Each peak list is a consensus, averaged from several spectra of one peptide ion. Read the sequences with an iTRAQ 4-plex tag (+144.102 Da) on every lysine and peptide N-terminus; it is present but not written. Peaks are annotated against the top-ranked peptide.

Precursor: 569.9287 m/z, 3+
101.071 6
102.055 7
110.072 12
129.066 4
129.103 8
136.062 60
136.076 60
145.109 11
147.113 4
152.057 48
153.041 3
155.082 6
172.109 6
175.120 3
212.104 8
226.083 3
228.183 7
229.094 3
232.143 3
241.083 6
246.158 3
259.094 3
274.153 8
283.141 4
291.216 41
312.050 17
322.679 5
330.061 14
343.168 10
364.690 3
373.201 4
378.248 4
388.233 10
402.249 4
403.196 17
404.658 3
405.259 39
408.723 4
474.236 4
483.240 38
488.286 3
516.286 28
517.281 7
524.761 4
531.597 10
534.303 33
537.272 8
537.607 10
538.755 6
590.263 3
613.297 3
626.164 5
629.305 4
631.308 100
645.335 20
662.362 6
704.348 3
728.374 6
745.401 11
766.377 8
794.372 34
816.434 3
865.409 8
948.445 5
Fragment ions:
m/z 631.308: b4
m/z 136.076: imm. Y
m/z 291.216: y1
m/z 405.259: y2
m/z 794.372: b5
m/z 534.303: y3
m/z 516.286: b3
m/z 645.335: y4-NH3
m/z 403.196: b2
m/z 745.401: y5-H3PO4
m/z 145.109: whole tag
m/z 537.607: p-H3PO4³⁺ 13C
m/z 388.233: y2-NH3
m/z 274.153: b1
m/z 865.409: b6
m/z 537.272: p-H3PO4³⁺
m/z 766.377: a5
m/z 517.281: y3-NH3
m/z 102.055: imm. E
m/z 662.362: y4
m/z 101.071: imm. Q
m/z 322.679: y4-H2O²⁺
m/z 948.445: b7-H3PO4
m/z 408.723: y6-H3PO4²⁺
m/z 373.201: y5-H3PO4²⁺
m/z 816.434: y6-H3PO4
m/z 488.286: a3
m/z 613.297: b4-H2O
m/z 246.158: a1
Best hit: EEIDYAT[Phospho]QENK
Confidence: 99%
Monoisotopic mass: 1706.7644 Da; Bonds covered: 10 of 10; Source protein: Glideosome-associated protein 45 (GAP45, Q8I5I8); Organism: Plasmodium falciparum

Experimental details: The sample material stems from Plasmodium falciparum. Frag. method: HCD.